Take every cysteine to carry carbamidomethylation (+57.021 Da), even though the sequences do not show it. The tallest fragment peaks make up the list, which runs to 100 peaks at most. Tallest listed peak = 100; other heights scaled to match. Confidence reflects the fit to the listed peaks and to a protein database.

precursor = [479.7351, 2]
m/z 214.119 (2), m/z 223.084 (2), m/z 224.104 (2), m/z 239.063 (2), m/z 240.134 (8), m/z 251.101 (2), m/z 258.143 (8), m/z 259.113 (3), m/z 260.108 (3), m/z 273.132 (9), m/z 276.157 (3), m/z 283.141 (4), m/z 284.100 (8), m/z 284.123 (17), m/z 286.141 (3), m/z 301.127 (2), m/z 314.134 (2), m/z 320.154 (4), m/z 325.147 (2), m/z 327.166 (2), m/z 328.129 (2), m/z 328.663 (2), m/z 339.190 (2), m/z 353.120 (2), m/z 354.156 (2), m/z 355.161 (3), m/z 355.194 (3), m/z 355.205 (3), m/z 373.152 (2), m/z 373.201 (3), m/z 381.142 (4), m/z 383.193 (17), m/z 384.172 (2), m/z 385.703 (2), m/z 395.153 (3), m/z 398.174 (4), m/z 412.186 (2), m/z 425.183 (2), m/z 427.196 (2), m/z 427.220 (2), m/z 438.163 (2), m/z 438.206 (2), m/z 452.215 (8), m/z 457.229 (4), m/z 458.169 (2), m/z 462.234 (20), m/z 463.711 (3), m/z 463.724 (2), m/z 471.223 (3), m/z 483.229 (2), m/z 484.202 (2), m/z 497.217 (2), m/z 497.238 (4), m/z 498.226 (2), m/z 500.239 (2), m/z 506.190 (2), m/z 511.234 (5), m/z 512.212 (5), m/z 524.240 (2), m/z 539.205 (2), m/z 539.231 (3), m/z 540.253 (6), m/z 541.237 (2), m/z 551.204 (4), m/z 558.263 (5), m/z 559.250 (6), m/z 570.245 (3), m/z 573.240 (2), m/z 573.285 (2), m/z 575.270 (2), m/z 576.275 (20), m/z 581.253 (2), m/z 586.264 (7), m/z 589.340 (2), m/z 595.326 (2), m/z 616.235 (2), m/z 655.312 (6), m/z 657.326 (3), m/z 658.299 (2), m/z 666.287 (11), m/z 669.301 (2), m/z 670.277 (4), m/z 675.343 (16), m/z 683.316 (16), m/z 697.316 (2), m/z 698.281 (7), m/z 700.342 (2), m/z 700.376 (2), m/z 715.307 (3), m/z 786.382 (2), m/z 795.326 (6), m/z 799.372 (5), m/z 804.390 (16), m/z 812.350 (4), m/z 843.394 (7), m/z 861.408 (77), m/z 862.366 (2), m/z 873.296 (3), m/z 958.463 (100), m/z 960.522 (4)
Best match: PGEVNWEK
Match probability: 99%
Mods: none; Formula: C43H63N11O14; Calculated mass: 957.4556 Da; Mass error: +0.1 ppm; Share of listed intensity explained: 62%; Bond coverage: 7 of 7; Organism: Caulobacter vibrioides; Order not fixed by the main ion series: none
Annotation: 214.119 = int. VN | 258.143 = y2-H2O | 276.157 = y2 | 284.123 = b3 | 286.141 = int. GEV | 301.127 = int. NW | 355.194 = a4 | 383.193 = b4 | 462.234 = y3 | 471.223 = parent-NH3^2 | 497.238 = b5 | 558.263 = y4-H2O | 559.250 = y4-NH3 | 576.275 = y4 | 657.326 = y5-H2O | 666.287 = b6-NH3 | 675.343 = y5 | 683.316 = b6 | 786.382 = y6-H2O | 795.326 = b7-NH3 | 804.390 = y6 | 812.350 = b7 | 843.394 = y7-H2O | 861.408 = y7 | 958.463 = parent

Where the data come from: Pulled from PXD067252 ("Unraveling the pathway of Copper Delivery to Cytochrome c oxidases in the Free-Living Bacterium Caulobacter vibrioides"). Organism of origin: Caulobacter vibrioides NA1000. Sample details: strain: NA1000; material: whole cells. Enzymatic digestion was performed using trypsin. The mass spectrometer used for acquisition was timsTOF Pro.